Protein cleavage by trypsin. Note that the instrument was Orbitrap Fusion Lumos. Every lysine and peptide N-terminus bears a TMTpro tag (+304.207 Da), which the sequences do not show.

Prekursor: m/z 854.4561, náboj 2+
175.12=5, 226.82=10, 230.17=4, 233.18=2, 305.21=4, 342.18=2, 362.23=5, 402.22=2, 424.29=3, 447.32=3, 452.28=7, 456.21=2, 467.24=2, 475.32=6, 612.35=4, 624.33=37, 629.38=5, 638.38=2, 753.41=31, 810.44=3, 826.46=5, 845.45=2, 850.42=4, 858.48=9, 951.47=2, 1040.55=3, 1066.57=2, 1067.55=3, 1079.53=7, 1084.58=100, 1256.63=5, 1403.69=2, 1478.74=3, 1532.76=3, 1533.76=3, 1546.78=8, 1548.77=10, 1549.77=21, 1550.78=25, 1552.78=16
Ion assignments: 175.12 y1 +R; 629.38 y5; 858.48 y7 +TQ; 1084.58 y9 +PE; 1256.63 y11 +GD; 452.28 b1 +F; 624.33 b3 +GD; 850.42 b5 +PE; 951.47 b6 +T; 1079.53 b7 +Q; 402.22 y3-NH3; 612.35 y5-NH3; 1066.57 y9-H2O; 1067.55 y9-NH3; 424.29 a1; 845.45 parent-H2O++; 342.18 int. PIM; 456.21 int. PETQ; 305.21 intact tag
Proposed peptide: FGDPETQPIMLR
Est. probability: 99%
Mods: only the fixed ones
Explained intensity: 55%
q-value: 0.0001
Order taken from the database: G2-D3, P4-E5, P8-L11